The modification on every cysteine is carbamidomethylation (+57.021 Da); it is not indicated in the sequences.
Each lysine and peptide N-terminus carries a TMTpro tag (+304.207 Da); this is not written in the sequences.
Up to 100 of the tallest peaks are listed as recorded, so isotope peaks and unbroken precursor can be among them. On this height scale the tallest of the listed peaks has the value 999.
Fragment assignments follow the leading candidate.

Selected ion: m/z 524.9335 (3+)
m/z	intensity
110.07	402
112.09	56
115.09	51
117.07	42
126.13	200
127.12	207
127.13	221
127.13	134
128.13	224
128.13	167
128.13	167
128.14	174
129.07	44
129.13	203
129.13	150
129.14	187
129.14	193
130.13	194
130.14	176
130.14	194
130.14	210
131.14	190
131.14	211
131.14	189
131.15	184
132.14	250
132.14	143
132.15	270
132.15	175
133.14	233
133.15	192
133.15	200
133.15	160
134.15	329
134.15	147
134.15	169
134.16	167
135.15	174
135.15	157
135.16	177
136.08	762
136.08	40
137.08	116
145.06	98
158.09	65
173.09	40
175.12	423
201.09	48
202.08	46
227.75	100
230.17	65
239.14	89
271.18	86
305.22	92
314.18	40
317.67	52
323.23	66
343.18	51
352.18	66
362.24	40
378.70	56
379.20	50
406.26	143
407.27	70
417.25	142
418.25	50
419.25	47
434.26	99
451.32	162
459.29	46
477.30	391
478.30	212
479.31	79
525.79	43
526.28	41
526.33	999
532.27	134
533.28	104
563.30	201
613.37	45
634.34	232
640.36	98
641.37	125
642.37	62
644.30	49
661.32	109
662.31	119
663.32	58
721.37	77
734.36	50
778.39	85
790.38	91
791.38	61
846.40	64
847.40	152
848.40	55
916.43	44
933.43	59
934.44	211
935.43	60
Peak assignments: 112.09 Imm-R-NH3, 126.13 reporter ion, 127.12 reporter ion, 127.13 reporter ion, 127.13 reporter ion, 128.13 reporter ion, 128.13 reporter ion, 128.13 reporter ion, 128.14 reporter ion, 129.13 reporter ion, 129.13 reporter ion, 129.14 reporter ion, 129.14 reporter ion, 130.13 reporter ion, 130.14 reporter ion, 130.14 reporter ion, 130.14 reporter ion, 131.14 reporter ion, 131.14 reporter ion, 131.14 reporter ion, 131.15 reporter ion, 132.14 reporter ion, 132.14 reporter ion, 132.15 reporter ion, 132.15 reporter ion, 133.14 reporter ion, 133.15 reporter ion, 133.15 reporter ion, 133.15 reporter ion, 134.15 reporter ion, 134.15 reporter ion, 134.15 reporter ion, 134.16 reporter ion, 135.15 reporter ion, 135.15 reporter ion, 135.16 reporter ion, 136.08 Imm-Y, 137.08 Imm-Y isotope, 158.09 y1-NH3, 175.12 y1, 202.08 int SGG, 305.22 cleaved tag, 406.26 b1, 407.27 b1 isotope, 417.25 y3, 418.25 y3 isotope, 459.29 b2-H2O, 477.30 b2, 478.30 b2 isotope, 479.31 b2 2nd isotope, 532.27 y4, 640.36 b3, 661.32 y5, 846.40 y8, 933.43 y9
Proposed sequence: TAYSGGAEDLER
ID confidence: 99%
Competing matches: none
Elemental formula: C60[13C]7H106N16[15N]2O25; Calculated monoisotopic mass: 1571.7752 Da; Precursor mass error: +2.2 ppm; Matched intensity: 67%; Cleavages seen: 8 of 11; Source protein: RNA-binding motif protein, X-linked 2 (RBMX2, Q9Y388); Residues: 229-240; Taxon: Homo sapiens; Observed mass: 1571.779 Da

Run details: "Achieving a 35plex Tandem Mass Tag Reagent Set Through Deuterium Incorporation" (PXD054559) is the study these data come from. Derived from Homo sapiens. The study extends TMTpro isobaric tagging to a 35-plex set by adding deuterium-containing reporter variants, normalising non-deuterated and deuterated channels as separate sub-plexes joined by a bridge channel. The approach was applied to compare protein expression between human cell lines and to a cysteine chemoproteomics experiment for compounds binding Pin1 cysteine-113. Recorded for this sample: material: cells. Digestion was done with trypsin. Ions fragmented via HCD.